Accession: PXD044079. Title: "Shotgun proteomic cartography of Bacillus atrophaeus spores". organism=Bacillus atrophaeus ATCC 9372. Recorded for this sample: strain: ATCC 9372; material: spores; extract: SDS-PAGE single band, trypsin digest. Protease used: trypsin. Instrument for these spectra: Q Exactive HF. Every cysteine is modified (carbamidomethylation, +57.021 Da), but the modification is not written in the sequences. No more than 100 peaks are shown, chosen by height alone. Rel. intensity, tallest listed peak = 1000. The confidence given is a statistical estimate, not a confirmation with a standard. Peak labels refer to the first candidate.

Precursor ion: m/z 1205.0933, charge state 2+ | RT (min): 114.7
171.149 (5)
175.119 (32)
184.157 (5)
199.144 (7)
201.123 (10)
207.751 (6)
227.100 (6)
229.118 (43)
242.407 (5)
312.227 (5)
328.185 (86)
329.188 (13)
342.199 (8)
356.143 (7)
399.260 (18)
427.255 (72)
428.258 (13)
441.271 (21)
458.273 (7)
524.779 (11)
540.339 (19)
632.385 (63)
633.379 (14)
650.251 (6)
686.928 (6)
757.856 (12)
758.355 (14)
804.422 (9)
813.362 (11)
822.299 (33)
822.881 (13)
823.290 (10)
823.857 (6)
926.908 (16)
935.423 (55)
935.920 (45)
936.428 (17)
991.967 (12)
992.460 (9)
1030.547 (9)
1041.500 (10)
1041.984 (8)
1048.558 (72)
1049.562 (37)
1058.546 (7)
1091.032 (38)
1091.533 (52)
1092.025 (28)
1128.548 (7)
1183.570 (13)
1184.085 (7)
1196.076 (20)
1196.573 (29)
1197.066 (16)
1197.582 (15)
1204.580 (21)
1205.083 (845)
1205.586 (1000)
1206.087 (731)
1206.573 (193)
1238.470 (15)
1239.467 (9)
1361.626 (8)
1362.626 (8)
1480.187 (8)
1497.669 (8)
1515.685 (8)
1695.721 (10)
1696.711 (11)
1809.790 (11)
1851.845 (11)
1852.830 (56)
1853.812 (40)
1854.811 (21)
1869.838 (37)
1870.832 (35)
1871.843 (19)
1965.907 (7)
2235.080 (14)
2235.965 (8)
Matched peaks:
mz,ion
171.15,VV-CO internal
175.12,y1
199.14,VV internal
201.12,a2
227.10,PE internal
229.12,b2
312.23,VVI internal
328.19,b3
329.19,b3 isotope
356.14,PEE internal
399.26,a4
427.26,b4
428.26,b4 isotope
441.27,EVVI internal
458.27,ITSR internal
540.34,b5
632.39,y5
650.25,PEEYM internal
757.86,y13²⁺
758.36,y13²⁺ isotope
804.42,y7
813.36,y14-H2O²⁺
926.91,y16-NH3²⁺
935.42,y16²⁺
935.92,y16²⁺ isotope
936.43,y16²⁺ 2nd isotope
991.97,y17²⁺
1030.55,y9-H2O
1041.50,y18²⁺
1048.56,y9
1049.56,y9 isotope
1058.55,b9
1091.03,y19²⁺
1091.53,y19²⁺ isotope
1196.08,precursor-H2O²⁺
1196.57,precursor-H2O²⁺ isotope
1197.07,precursor-H2O²⁺ 2nd isotope
1205.08,precursor²⁺
1205.59,precursor²⁺ isotope
1206.09,precursor²⁺ 2nd isotope
1361.63,b12
1362.63,b12 isotope
1497.67,y13-NH3
1851.85,y16-H2O
1852.83,y16-NH3
1869.84,y16
1870.83,y16 isotope
1871.84,y16 2nd isotope
1965.91,y17-NH3
2235.08,b20
Interpretation: VEVVIPEEYMGDIMGDITSRR
Match confidence: 99%
Modifications: none | Elemental formula: C103H169N27O35S2 | Monoisotopic mass: 2408.1716 Da | Mass error: +0.2 ppm | Matched intensity: 87% | Protein match: Elongation factor G (fusA, A0ABN3ZF15) | Position in protein: 606-626 | Protein's organism: Bacillus atrophaeus